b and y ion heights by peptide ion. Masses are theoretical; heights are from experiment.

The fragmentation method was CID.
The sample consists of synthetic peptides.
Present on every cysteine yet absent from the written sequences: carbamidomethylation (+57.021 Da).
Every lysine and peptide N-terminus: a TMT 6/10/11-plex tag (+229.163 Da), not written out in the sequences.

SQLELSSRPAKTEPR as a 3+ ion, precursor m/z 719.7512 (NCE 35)
272.172;0.38 "y2"
317.202;0.02 "b1"
445.261;0.02 "b2"
502.262;0.01 "y4"
514.309;0.02 "y7(2+)"
558.345;0.03 "b3"
565.822;0.11 "b8(2+)"
592.359;0.01 "y8(2+)"
614.348;0.01 "b9(2+)"
635.875;0.02 "y9(2+)"
679.391;0.04 "y10(2+)"
687.387;0.22 "b4"
735.933;0.14 "y11(2+)"
800.472;0.04 "b5"
828.496;0.05 "b11(2+)"
856.996;0.04 "y13(2+)"
879.020;0.10 "b12(2+)"
887.504;0.02 "b6"
921.026;0.08 "y14(2+)"
930.557;0.11 "y6"
943.541;1.00 "b13(2+)"
992.067;0.05 "b14(2+)"
1027.610;0.07 "y7"
1130.637;0.01 "b8"

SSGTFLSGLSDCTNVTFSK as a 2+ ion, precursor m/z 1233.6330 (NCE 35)
376.276;0.10 "y1"
404.234;0.04 "b2"
461.256;0.06 "b3"
463.308;0.20 "y2"
562.303;0.23 "b4"
610.376;0.22 "y3"
709.372;0.45 "b5"
711.424;0.54 "y4"
810.492;0.14 "y5"
822.456;0.56 "b6"
879.451;0.02 "y14(2+)"
909.488;0.34 "b7"
924.535;0.19 "y6"
966.509;0.28 "b8"
1025.583;0.14 "y7"
1075.536;0.01 "y18(2+)"
1079.593;0.45 "b9"
1166.625;0.21 "b10"
1185.614;1.00 "y8"
1281.652;0.87 "b11"
1300.641;0.23 "y9"
1387.672;0.59 "y10"
1441.683;0.07 "b12"
1500.757;0.12 "y11"
1542.731;0.07 "b13"
1557.778;0.35 "y12"
1644.810;0.48 "y13"
1656.774;0.16 "b14"
1755.842;0.24 "b15"
1757.894;0.18 "y14"
1856.890;0.07 "b16"
1904.963;0.08 "y15"

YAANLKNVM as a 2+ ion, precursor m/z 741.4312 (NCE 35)
393.234;0.17 "b1"
464.271;0.15 "b2"
535.308;0.11 "b3"
545.318;0.01 "y8(2+)"
560.350;0.25 "b6(2+)"
617.371;1.00 "b7(2+)"
649.351;0.14 "b4"
666.906;0.65 "b8(2+)"
720.428;0.17 "y4"
762.435;0.09 "b5"
833.512;0.07 "y5"
947.555;0.13 "y6"
1018.592;0.16 "y7"
1089.629;0.24 "y8"
1119.693;0.01 "b6"

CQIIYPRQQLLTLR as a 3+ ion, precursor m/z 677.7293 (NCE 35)
288.203;0.05 "y2"
389.251;0.09 "y3"
390.201;0.18 "b1"
436.272;0.04 "y7(2+)"
502.335;0.11 "y4"
514.322;0.04 "y8(2+)"
518.259;0.32 "b2"
562.849;0.18 "y9(2+)"
580.826;0.14 "b7(2+)"
615.419;0.16 "y5"
631.344;0.57 "b3"
644.855;0.32 "b8(2+)"
700.922;0.14 "y11(2+)"
708.885;0.43 "b9(2+)"
743.477;0.18 "y6"
744.428;0.71 "b4"
757.464;0.25 "y12(2+)"
765.427;0.52 "b10(2+)"
821.969;0.91 "b11(2+)"
871.536;0.32 "y7"
872.492;1.00 "b12(2+)"
907.491;0.48 "b5"
929.035;0.38 "b13(2+)"
1124.690;0.04 "y9"

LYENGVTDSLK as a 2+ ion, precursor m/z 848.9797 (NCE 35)
343.254;0.14 "b1"
376.276;0.23 "y1"
489.360;0.05 "y2"
506.318;0.14 "b2"
576.392;1.00 "y3"
635.360;0.27 "b3"
691.419;0.14 "y4"
749.403;0.14 "b4"
792.466;0.27 "y5"
806.425;0.14 "b5"
891.535;0.05 "y6"
905.493;0.18 "b6"
948.556;0.18 "y7"
1006.541;0.09 "b7"
1062.599;0.23 "y8"
1121.568;0.82 "b8"
1191.642;0.14 "y9"
1208.600;0.05 "b9"
1321.684;0.09 "b10"
1354.705;0.27 "y10"

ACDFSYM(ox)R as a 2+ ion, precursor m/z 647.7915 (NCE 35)
301.207;0.03 "b1"
461.238;0.02 "b2"
572.250;0.02 "y4"
576.265;1.00 "b3"
719.318;0.63 "y5"
723.333;0.05 "b4"
810.365;0.08 "b5"
834.345;0.02 "y6"
973.429;0.14 "b6"
994.376;0.04 "y7"
1120.464;0.07 "b7"

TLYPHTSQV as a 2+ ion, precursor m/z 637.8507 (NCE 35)
246.145;0.03 "y2"
331.218;0.02 "b1"
333.177;0.03 "y3"
416.203;0.03 "y7(2+)"
421.242;0.22 "b5(2+)"
434.225;0.04 "y4"
444.302;0.07 "b2"
471.766;0.46 "b6(2+)"
515.282;0.13 "b7(2+)"
571.283;0.45 "y5"
579.311;1.00 "b8(2+)"
607.365;0.65 "b3"
668.336;0.30 "y6"
704.418;0.04 "b4"
831.400;0.03 "y7"
841.477;0.30 "b5"
942.525;0.14 "b6"
944.484;0.01 "y8"
1029.557;0.06 "b7"